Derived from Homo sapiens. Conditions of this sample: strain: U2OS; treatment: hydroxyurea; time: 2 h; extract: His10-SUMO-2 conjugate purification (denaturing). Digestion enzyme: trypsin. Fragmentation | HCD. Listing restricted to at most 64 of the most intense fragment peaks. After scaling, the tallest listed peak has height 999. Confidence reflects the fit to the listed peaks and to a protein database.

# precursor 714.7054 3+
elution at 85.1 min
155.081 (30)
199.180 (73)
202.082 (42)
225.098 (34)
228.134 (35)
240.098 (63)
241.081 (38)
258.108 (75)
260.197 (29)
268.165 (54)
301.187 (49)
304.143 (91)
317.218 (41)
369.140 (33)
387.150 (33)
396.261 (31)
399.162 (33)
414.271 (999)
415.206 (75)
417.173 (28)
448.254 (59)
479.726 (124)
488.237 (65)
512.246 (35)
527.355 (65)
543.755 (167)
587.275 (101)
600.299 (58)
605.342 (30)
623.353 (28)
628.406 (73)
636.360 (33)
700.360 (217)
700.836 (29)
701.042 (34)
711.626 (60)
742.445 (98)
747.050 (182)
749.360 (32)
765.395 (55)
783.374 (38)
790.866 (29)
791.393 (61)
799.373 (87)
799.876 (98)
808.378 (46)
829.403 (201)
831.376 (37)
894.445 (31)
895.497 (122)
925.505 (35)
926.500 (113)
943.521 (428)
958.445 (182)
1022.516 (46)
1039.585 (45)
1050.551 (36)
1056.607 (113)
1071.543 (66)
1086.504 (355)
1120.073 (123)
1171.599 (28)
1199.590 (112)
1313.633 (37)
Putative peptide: M(ox)RPWLEEQINSNTIPGLK (0.99)
Formula: C94H152N26O29S; Bonds covered: 14 of 17; Observed mass: 2141.094 Da
Explained peaks: 260.20 [y2 +LK], 317.22 [y3 +G], 414.27 [y4 +P], 527.36 [y5 +I], 628.41 [y6 +T], 742.45 [y7 +N], 943.52 [y9 +NS], 1056.61 [y10 +I], 304.14 [b2 +M(ox)R], 587.28 [b4 +PW], 700.36 [b5 +L], 829.40 [b6 +E], 415.21 [b6²⁺], 958.45 [b7 +E], 479.73 [b7²⁺], 1086.50 [b8 +Q], 543.76 [b8²⁺], 1199.59 [b9 +I], 600.30 [b9²⁺], 1313.63 [b10 +N], 700.84 [b11²⁺ +S], 808.38 [b13²⁺ +NT], 396.26 [y4-H2O], 925.51 [y9-H2O], 926.50 [y9-NH3], 1039.59 [y10-NH3], 636.36 [b5-CH4SO], 894.45 [b7-CH4SO], 799.37 [b13-H2O²⁺], 1171.60 [a9], 155.08 [int(PG)], 202.08 [int(NS)], 228.13 [int(IN)], 240.10 [int(EQ-H2O)], 258.11 [int(EQ)], 268.17 [int(IPG)], 369.14 [int(EEQ-H2O)], 387.15 [int(EEQ)], 417.17 [int(NSNT)], 799.88 [b13-H2O²⁺ iso1]